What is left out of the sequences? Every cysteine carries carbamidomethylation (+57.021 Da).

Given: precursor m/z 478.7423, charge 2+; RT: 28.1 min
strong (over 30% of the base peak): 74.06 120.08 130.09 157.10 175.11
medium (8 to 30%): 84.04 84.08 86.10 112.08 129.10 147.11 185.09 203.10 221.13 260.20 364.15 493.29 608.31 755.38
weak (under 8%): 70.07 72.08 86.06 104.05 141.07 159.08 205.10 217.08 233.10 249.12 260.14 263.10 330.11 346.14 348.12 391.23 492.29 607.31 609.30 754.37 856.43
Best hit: TTFDTMLK - 99%
Modifications: none
Formula: C42H69N9O14S
Theoretical neutral mass: 955.4685 Da
Precursor mass error: +1.6 ppm
Intensity explained: 78%
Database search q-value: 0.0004
Measured neutral mass: 955.470 Da
Assigned peaks:
- y1-NH3, 130.09
- a1, 74.06
- a2, 175.11
- Imm-F, 120.08
- b2, 203.10
- y1-H2O, 129.10
- y1, 147.11
- Imm-K-NH3, 84.08
- y2, 260.20
- internal TFD, 364.15
- Imm-L/I, 86.10
- internal TF-CO, 221.13
- b2-H2O, 185.09
- y4, 492.29
- Imm-M, 104.05
- y5, 607.31
- internal FD, 263.10
- internal TFD-H2O, 346.14
- internal TM, 233.10
- y6, 754.37
- y3, 391.23
- internal DTM-H2O, 330.11
- internal DTM, 348.12
- internal DT, 217.08
- internal TF, 249.12
- internal TM-CO, 205.10

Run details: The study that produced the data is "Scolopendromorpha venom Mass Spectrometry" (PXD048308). Digestion protease: trypsin. The measurements were made on Q Exactive HF.